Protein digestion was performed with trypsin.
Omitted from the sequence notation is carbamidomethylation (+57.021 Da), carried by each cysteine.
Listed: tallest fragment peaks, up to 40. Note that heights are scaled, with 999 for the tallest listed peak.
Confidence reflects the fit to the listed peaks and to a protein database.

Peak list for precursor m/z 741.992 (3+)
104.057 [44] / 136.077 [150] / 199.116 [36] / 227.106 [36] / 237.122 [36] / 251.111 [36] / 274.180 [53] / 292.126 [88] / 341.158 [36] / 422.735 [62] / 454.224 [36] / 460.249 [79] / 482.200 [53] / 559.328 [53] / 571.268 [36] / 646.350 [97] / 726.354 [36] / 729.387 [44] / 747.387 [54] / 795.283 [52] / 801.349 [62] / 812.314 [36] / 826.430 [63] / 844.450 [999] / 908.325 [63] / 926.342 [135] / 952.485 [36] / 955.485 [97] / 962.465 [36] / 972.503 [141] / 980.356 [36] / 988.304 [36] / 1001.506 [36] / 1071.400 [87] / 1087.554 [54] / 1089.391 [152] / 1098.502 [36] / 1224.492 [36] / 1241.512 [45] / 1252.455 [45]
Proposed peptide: TYGCSPEMYYQPTSVGEVR
Confidence: very high
PTMs: only the fixed ones; Molecular formula: C96H142N24O33S2; Monoisotopic mass: 2222.9613 Da; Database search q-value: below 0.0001; Neutral mass: 2222.954 Da; Residues the ladder does not order: T1-E7, G16-R19
Peak identities: 136.08: Imm-Y, 237.12: a2, 292.13: internal-YQ, 422.74: y8^2, 460.25: y4, 559.33: y5, 571.27: internal-PTSVGE, 646.35: y6, 729.39: y7-H2O, 747.39: y7, 795.28: b7, 826.43: y8-H2O, 844.45: y8, 908.33: b8-H2O, 926.34: b8, 955.49: y9-NH3, 972.50: y9, 1071.40: b9-H2O, 1089.39: b9, 1252.46: b10